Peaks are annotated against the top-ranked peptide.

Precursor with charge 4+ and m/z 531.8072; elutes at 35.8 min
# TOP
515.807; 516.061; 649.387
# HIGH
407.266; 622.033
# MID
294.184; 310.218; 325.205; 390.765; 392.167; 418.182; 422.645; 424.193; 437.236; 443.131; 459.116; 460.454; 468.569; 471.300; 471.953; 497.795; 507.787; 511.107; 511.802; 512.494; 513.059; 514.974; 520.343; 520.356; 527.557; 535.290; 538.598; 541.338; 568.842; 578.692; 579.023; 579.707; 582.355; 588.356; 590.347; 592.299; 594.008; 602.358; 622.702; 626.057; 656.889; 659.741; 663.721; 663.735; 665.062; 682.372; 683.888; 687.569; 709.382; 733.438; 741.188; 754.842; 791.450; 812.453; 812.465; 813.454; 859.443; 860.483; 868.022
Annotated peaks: 294.184 y2 | 407.266 y3 | 520.356 y4 | 649.387 y5 | 325.205 y5(2+) | 812.453 y6 | 622.033 y15(3+) | 659.741 y16(3+) | 392.167 b3 | 859.443 b7 | 656.889 b11(2+) | 515.807 precursor-CH4SO(4+) | 527.557 precursor-NH3(4+) | 516.061 precursor-CH4SO(4+)+i | 813.454 y6+i
Rank 1: M[+15.9949]LMPKKNRIAIYELLFK (weak); or MLM[+15.9949]PKKNRIAIYELLFK (weak)
The site of the modification is ambiguous.
Measured neutral mass: 2123.200 Da

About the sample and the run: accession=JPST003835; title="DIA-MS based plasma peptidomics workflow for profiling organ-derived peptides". The origin of the sample is Mus musculus. Recorded for this sample: material: liver; extract: endogenous peptide extract. Sample preparation did not include digestion with a protease. Instrument used: timsTOF HT.